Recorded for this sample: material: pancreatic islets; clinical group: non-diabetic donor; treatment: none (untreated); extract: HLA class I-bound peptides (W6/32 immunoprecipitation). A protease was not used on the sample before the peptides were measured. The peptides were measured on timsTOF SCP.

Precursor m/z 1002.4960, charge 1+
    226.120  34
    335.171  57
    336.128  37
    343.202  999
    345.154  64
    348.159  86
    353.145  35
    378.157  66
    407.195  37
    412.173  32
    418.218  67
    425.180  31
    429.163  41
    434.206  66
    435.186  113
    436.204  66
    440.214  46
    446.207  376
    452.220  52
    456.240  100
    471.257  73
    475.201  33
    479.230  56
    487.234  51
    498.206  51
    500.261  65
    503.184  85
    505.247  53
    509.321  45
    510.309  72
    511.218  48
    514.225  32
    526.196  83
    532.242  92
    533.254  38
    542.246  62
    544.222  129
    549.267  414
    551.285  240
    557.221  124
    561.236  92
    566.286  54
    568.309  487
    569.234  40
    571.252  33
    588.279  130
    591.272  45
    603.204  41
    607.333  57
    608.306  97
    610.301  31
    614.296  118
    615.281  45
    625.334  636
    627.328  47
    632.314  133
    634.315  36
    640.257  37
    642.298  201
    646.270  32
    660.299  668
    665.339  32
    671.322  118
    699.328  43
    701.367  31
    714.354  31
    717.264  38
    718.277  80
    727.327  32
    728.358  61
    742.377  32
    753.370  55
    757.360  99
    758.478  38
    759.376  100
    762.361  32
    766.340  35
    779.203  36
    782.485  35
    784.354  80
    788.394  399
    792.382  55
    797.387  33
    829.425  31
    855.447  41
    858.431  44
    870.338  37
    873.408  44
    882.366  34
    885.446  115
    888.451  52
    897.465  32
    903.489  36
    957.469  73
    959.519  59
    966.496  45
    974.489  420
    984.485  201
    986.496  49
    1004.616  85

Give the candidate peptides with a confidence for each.
DVYGPQPQV - 0.99

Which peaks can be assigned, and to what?
y3 +PQV	343.202
y4 +Q	471.257
y5 +P	568.309
y6 +G	625.334
y7 +Y	788.394
b4	435.186
b5 +P	532.242
b6 +Q	660.299
b7 +P	757.360
y5-NH3	551.285
y6-NH3	608.306
b5-H2O	514.225
b6-H2O	642.298
a4	407.195
a6	632.314
parent-H2O	984.485
internal PQ	226.120
internal YGPQ	446.207
b5 13C	533.254

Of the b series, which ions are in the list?
b4, b5, b6 and b7.

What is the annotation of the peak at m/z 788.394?
The peak at m/z 788.394 belongs to y7, i.e. the last 7 residues (YGPQPQV), charge 1+.